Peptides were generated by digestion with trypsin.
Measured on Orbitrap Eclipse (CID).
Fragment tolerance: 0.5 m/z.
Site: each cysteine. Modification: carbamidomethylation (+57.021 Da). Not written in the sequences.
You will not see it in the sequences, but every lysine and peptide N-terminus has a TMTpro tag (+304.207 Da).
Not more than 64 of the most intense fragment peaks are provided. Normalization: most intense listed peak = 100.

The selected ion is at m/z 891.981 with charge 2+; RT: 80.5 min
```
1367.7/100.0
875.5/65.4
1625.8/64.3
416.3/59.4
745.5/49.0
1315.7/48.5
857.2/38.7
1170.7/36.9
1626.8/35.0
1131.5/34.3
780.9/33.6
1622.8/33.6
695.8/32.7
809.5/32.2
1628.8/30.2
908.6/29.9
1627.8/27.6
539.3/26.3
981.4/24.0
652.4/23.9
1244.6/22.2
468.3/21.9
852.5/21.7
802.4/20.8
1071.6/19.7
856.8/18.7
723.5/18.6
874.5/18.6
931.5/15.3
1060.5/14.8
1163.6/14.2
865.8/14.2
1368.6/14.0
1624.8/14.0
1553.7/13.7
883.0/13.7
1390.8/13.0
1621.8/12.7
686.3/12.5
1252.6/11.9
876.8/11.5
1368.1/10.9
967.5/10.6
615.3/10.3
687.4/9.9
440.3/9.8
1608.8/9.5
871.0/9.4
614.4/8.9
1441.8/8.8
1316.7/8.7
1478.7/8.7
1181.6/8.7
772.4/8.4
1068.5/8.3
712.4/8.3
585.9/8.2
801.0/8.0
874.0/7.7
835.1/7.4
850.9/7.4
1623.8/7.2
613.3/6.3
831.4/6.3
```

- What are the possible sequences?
  YALAEESLADGLAR, probability 99%

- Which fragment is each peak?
  y4: 416.3
a1: 440.3
b1: 468.3
b2: 539.3
b3: 652.4
b4: 723.5
y8: 802.4
b5: 852.5
precursor-H2O++: 883.0
y9: 931.5
b6: 981.4
y10: 1060.5
b7: 1068.5
y11: 1131.5
b8-H2O: 1163.6
b8: 1181.6
y12: 1244.6
b9: 1252.6
y13: 1315.7
y13 isotope: 1316.7
b10: 1367.7
b13: 1608.8